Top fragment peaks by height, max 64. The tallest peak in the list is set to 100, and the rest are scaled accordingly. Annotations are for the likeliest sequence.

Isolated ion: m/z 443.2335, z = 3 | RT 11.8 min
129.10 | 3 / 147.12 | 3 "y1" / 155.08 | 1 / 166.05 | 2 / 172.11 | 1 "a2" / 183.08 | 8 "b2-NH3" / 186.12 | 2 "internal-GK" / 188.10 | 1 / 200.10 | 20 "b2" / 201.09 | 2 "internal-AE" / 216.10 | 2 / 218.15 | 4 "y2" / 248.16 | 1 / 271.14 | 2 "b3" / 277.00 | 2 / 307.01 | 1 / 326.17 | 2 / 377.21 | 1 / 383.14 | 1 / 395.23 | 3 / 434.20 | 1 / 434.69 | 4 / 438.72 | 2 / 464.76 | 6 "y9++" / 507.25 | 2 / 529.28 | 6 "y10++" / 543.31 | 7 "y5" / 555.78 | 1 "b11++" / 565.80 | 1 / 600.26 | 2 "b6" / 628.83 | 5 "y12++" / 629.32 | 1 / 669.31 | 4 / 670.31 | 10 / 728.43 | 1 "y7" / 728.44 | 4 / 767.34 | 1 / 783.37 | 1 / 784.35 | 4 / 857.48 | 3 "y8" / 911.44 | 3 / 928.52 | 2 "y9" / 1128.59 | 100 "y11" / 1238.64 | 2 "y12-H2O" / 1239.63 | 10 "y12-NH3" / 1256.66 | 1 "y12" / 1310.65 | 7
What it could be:
1. AQAEAEGKPVEAK [99%]
Molecular formula: C56H94N16O21; Theoretical neutral mass: 1326.6779 Da; Error: +0.5 ppm; Bond coverage: 9 of 12; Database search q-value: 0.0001

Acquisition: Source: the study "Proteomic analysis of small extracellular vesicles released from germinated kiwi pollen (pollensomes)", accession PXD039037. Sample: Actinidia chinensis. Sample conditions: material: extracellular vesicles from pollen; treatment: germinated pollen; medium: germination medium (10% sucrose, boric acid, calcium nitrate). The protein sample was treated with trypsin for digestion. Data were collected on TripleTOF 6600.